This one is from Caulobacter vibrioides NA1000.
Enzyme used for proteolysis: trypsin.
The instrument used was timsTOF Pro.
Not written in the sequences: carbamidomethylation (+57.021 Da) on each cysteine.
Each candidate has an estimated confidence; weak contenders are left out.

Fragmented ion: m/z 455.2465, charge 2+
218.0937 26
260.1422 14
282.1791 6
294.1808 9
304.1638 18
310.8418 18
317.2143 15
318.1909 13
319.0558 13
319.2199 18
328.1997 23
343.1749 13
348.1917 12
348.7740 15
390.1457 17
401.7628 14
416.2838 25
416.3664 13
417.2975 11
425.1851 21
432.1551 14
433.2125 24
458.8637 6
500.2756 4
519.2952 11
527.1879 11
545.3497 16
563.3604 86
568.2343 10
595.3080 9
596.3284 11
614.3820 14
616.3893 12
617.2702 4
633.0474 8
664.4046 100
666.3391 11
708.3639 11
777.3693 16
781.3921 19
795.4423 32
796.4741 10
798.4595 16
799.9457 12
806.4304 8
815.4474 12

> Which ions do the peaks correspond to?
a2	218.0937
y5++	282.1791
internal FVG	304.1638
y3	317.2143
internal TFV	348.1917
y4	416.2838
y5	563.3604
y6	664.4046
y7	795.4423

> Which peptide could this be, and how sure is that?
#1 NMTFVGLK (prob. 99%)